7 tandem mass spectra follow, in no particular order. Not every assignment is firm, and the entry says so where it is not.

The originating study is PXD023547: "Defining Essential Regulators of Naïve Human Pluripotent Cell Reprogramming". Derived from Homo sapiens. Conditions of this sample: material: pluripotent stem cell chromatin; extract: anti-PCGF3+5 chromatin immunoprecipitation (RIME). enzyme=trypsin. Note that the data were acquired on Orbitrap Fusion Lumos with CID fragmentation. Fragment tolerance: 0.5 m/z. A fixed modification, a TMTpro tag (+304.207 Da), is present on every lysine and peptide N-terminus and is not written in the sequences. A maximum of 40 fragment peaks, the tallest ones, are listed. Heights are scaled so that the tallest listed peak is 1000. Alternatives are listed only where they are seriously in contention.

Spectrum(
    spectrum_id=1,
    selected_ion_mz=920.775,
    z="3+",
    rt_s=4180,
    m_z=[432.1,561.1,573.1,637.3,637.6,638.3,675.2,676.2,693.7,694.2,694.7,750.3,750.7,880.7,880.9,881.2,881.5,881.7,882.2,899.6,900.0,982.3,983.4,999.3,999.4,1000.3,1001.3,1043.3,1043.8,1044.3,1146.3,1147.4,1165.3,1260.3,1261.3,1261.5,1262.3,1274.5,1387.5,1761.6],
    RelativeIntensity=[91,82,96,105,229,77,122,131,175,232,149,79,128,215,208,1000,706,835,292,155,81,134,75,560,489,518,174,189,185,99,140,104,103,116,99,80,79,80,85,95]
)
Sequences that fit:
- DQQ[+0.9840]SAFYEILNM[+15.9949]PNLNEEQR (tentative, 45%)
- DQ[+0.9840]QSAFYEILNM[+15.9949]PNLNEEQR (tentative, 45%)
Precursor neutral mass: 2759.303 Da
Identified fragments, taking the likeliest candidate:
m/z 432.1: y3
m/z 561.1: y4
m/z 637.6: b8^2
m/z 675.2: y5
m/z 694.2: b9^2
m/z 750.7: b10^2
m/z 881.2: b12^2
m/z 982.3: b6
m/z 983.4: b6+i
m/z 999.3: y8
m/z 1043.3: b15^2
m/z 1146.3: y9
m/z 1147.4: y9+i
m/z 1165.3: b17^2
m/z 1260.3: y10
m/z 1261.3: y10+i
m/z 1274.5: b8
m/z 1387.5: b9
m/z 1761.6: b12

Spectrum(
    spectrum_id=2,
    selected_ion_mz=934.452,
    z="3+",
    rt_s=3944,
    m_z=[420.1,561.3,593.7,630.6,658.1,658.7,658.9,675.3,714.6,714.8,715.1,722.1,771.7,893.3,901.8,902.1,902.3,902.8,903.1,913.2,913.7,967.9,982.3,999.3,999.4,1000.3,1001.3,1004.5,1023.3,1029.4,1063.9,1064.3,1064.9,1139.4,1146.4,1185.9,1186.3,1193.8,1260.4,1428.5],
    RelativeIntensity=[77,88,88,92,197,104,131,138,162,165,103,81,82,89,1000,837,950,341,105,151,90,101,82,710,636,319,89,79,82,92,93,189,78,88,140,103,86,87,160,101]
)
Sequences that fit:
- EQQN[+0.9840]AFYEILNM[+15.9949]PNLNEEQR (tentative, 50%)
- EQ[+0.9840]QNAFYEILNM[+15.9949]PNLNEEQR (doubtful, 25%)
- EQQ[+0.9840]NAFYEILNM[+15.9949]PNLNEEQR (doubtful, 20%)
Precursor neutral mass: 2800.334 Da
Identified fragments, taking the likeliest candidate:
m/z 561.3: y4
m/z 630.6: y10^2
m/z 658.1: y5-NH3 or b8^2
m/z 675.3: y5
m/z 714.8: b9^2
m/z 771.7: b10^2
m/z 901.8: b12^2
m/z 902.3: y7
m/z 982.3: y8-NH3
m/z 999.3: y8
m/z 1023.3: b6
m/z 1064.3: b15^2
m/z 1146.4: y9
m/z 1185.9: b17^2
m/z 1186.3: b7
m/z 1260.4: y10
m/z 1428.5: b9

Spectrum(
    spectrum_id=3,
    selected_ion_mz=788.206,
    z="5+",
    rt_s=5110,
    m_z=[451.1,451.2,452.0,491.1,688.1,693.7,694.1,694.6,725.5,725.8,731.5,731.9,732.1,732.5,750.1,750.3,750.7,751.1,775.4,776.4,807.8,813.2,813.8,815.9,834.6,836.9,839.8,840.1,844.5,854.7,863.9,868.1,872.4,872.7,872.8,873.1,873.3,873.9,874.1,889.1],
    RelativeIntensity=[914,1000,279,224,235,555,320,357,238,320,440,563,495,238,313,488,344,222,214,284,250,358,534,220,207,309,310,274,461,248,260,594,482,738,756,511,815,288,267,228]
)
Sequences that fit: not identified
Precursor neutral mass: 3935.994 Da

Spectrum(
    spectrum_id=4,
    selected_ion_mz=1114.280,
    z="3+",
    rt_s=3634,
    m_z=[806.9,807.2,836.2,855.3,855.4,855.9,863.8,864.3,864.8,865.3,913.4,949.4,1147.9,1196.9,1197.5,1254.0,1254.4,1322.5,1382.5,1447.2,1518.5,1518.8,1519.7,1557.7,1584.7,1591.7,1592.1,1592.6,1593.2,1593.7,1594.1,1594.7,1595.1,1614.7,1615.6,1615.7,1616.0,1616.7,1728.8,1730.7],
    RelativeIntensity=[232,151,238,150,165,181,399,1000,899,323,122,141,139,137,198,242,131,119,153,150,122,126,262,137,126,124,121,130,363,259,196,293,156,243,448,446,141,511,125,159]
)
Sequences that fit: no confident match
Precursor neutral mass: 3339.818 Da

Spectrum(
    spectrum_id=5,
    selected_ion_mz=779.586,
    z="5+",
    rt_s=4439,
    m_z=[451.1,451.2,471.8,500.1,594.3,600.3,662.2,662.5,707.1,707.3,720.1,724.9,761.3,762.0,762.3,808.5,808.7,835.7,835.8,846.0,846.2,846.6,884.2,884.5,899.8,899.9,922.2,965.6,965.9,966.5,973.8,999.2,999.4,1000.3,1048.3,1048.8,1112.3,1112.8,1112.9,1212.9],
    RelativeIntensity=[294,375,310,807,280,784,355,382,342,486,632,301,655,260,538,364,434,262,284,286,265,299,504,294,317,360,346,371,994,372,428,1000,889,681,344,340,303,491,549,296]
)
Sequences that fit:
- ADNN[+0.9840]FNKEQQNAFYEILNMPNLNEEQR at M+1 (tentative, 45%)
Precursor neutral mass: 3892.894 Da (M+1 peak)
Identified fragments:
m/z 707.3: b7^2
m/z 720.1: b4
m/z 835.8: b9^2
m/z 899.9: b10^2
m/z 999.2: y8
m/z 1048.3: y17^2
m/z 1112.3: y18^2

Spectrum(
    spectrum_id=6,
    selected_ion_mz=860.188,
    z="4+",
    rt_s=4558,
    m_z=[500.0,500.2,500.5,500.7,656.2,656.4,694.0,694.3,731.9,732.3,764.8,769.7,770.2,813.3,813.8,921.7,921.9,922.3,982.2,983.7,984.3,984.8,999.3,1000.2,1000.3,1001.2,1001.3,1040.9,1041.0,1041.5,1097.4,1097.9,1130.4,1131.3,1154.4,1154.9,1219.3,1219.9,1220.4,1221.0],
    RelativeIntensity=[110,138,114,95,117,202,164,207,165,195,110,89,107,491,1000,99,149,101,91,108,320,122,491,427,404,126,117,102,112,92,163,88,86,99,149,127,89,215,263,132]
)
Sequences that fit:
- FNKDQ[+0.9840]QSAFYEILNMPNLNEEQR (doubtful, 25%)
- FNKDQQ[+0.9840]SAFYEILNMPNLNEEQR (doubtful, 25%)
- FN[+0.9840]KDQQSAFYEILNMPNLNEEQR (doubtful, 15%)
- FNKDQQSAFYEILN[+0.9840]MPNLNEEQR (doubtful, 5%)
Precursor neutral mass: 3436.723 Da
Identified fragments, taking the likeliest candidate:
m/z 500.0: b3^2
m/z 984.3: b11^2
m/z 999.3: y8
m/z 1041.0: b12^2
m/z 1097.9: b13^2
m/z 1130.4: y9
m/z 1154.9: b14^2
m/z 1220.4: b15^2 or y20^2

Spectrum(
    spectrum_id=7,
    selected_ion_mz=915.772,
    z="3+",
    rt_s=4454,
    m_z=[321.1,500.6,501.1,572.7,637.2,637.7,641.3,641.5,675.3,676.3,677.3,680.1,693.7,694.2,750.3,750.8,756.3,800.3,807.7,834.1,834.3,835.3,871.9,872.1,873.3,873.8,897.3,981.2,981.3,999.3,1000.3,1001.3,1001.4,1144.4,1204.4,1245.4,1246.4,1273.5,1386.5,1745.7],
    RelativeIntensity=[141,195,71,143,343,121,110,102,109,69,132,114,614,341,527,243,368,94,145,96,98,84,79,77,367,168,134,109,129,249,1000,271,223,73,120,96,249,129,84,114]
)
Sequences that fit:
- DQQSAFYEILN[+0.9840]MPN[+0.9840]LNEEQR (tentative, 55%)
- DQQSAFYEILN[+0.9840]MPNLN[+0.9840]EEQR (doubtful, 15%)
- DQQSAFYEILN[+0.9840]MPNLNEEQ[+0.9840]R (doubtful, 10%)
Precursor neutral mass: 2744.294 Da
Identified fragments, taking the likeliest candidate:
m/z 500.6: y8^2
m/z 572.7: b7^2
m/z 637.2: b8^2
m/z 675.3: y5
m/z 676.3: b3
m/z 680.1: y11^2
m/z 693.7: b9^2
m/z 750.3: b10^2
m/z 807.7: b11^2
m/z 834.3: b5
m/z 873.3: b12^2
m/z 981.3: b6
m/z 1000.3: y8
m/z 1001.3: y8+i
m/z 1144.4: b7
m/z 1245.4: a8
m/z 1246.4: y10
m/z 1273.5: b8
m/z 1386.5: b9
m/z 1745.7: b12